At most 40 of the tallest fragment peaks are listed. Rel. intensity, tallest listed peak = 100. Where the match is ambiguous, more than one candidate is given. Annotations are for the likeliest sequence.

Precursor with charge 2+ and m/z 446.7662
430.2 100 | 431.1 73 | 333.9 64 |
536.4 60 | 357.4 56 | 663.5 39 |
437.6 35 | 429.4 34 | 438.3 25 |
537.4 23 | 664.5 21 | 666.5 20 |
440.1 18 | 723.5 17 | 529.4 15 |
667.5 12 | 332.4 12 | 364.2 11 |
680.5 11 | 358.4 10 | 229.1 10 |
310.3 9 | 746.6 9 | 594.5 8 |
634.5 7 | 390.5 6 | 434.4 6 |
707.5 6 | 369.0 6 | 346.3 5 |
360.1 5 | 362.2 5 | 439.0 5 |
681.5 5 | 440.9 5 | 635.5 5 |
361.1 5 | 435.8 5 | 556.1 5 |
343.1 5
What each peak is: y3 = 357.4, y5 = 529.4, y6 = 666.5, y6²⁺ = 333.9, y7²⁺ = 390.5, b3 = 364.2, b5 = 536.4, b7 = 746.6, b3-H2O = 346.3, parent-H2O²⁺ = 437.6, y3 13C = 358.4, b5 13C = 537.4
Sequence: LLHGDPLK [0.98]
Chemical formula: C41H69N11O11
Calculated mass: 891.5178 Da
Precursor mass error: +0.1 ppm
Explained intensity: 40%
Cleavages seen: 5 of 7
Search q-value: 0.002
Measured neutral mass: 891.518 Da

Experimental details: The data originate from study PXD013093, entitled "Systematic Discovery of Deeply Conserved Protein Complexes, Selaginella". The sample is from Selaginella moellendorffii. Experimental condition: run type: fraction series; material: green tissue; extract: native protein extract, size exclusion chromatography; fraction: SEC fraction 06. Proteolytic enzyme: trypsin. Acquisition instrument: Orbitrap Fusion Lumos. Fragments were measured at unit resolution, so match them within 0.5 m/z.